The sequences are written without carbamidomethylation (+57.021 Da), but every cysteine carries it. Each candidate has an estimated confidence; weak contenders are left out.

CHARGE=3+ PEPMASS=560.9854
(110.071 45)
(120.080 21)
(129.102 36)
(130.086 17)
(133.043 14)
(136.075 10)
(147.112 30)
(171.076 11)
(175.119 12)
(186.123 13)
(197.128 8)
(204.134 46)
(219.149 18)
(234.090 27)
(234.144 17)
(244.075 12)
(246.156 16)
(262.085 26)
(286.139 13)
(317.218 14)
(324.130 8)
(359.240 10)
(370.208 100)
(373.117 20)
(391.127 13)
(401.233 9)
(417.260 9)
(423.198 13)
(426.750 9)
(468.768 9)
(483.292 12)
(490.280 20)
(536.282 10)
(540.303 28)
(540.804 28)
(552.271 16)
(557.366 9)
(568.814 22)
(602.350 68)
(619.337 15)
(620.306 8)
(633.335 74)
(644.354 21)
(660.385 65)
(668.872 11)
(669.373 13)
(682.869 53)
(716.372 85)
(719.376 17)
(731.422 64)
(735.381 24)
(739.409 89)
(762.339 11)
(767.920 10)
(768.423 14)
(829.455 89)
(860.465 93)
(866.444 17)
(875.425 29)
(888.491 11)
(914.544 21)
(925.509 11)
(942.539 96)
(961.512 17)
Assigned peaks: 147.112 (y1) | 204.134 (y2) | 317.218 (y3) | 602.350 (y6) | 739.409 (y7) | 370.208 (y7++) | 426.750 (y8++) | 483.292 (y9++) | 540.804 (y10++) | 417.260 (b3) | 716.372 (b6) | 829.455 (b7) | 942.539 (b8) | 540.303 (b9++) | 568.814 (b10++) | 633.335 (b11++) | 682.869 (b12++) | 767.920 (b14++) | 129.102 (y1-H2O) | 130.086 (y1-NH3) | 186.123 (y2-H2O) | 925.509 (b8-NH3) | 914.544 (a8) | 286.139 (internal GEV) | 324.130 (internal HGE) | 423.198 (internal HGEV) | 110.071 (imm(H)) | 120.080 (imm(F)) | 768.423 (b14++ M+1)
Peptide candidates:
- IFRPSDLIHGEVLGK	confident
Modified residues: none
Elemental formula: C77H125N21O21
Monoisotopic mass: 1679.9359 Da
Precursor error: -0.9 ppm
Matched intensity: 61%
Species: Homo sapiens
Residues the ladder does not order: I1-R3, P4-S5

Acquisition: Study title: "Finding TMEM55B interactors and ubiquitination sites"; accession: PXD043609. Sample species: Homo sapiens. Sample details: strain: U2OS; material: cells; genotype: overexpression of TMEM55B-GFP; extract: GFP immunoprecipitation, gel bands. The digestion used trypsin. Instrument and fragmentation method: Orbitrap Fusion Lumos, HCD.